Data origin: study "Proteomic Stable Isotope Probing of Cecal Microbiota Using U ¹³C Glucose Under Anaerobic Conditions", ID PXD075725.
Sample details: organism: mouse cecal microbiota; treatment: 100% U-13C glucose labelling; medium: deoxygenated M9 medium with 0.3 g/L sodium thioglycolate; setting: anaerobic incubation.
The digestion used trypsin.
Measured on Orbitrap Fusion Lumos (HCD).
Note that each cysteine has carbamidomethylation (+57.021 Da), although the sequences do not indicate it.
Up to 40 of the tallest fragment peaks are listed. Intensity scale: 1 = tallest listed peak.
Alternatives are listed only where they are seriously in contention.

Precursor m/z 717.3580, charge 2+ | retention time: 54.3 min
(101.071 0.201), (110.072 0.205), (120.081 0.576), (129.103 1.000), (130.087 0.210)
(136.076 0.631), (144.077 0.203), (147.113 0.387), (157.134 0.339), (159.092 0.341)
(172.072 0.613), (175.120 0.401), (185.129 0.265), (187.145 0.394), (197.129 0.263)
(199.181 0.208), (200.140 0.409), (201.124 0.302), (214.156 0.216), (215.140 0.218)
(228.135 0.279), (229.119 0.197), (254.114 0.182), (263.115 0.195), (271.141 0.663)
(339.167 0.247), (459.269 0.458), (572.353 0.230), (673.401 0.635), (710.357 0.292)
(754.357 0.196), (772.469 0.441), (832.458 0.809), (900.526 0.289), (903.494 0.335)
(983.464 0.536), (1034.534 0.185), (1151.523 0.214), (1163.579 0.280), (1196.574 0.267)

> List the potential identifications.
1) NGVEMAPIDNFVK | 99%

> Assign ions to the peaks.
120.081 [imm F], 129.103 [y1-H2O], 130.087 [y1-NH3], 144.077 [a2], 147.113 [y1], 172.072 [b2], 254.114 [b3-NH3], 271.141 [b3], 832.458 [y7], 903.494 [y8], 1034.534 [y9], 1163.579 [y10]
Likely also present: KYAGVTDAETDVQVTLGQVR (3+, m/z 717.37): 175.120 [y1], 459.269 [y4], 572.353 [y5], 673.401 [y6], 772.469 [y7], 900.526 [y8], 1151.523 [b11]